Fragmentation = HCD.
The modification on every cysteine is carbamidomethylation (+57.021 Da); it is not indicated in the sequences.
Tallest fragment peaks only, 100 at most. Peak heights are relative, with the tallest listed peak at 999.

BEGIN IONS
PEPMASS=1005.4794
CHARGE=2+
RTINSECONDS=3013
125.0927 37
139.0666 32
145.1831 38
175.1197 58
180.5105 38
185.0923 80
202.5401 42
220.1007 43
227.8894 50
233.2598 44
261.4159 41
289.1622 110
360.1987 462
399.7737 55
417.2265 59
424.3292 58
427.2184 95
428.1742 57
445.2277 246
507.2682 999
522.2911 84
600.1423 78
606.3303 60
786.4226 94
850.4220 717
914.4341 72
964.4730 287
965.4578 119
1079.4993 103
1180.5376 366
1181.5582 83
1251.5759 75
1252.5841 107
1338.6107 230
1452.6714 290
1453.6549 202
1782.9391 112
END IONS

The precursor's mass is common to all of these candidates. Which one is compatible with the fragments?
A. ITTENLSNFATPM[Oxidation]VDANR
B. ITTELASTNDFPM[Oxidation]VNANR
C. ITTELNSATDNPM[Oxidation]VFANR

(C)
Ion matches (b and y): 6 for A, 7 for B and 13 for C.

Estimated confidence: 0.99
Peaks accounted for: y1 (175.12), y2 (289.16), y3 (360.20), y4 (507.27), y5 (606.33), y7 (850.42), y8 (964.47), y9 (1079.50), y10 (1180.54), y11 (1251.58), y12 (1338.61), y13 (1452.67), b4 (445.23), y7-CH4SO (786.42), b4-H2O (427.22), b9-NH3 (914.43), internal-TDNP (428.17), y11 13C (1252.58)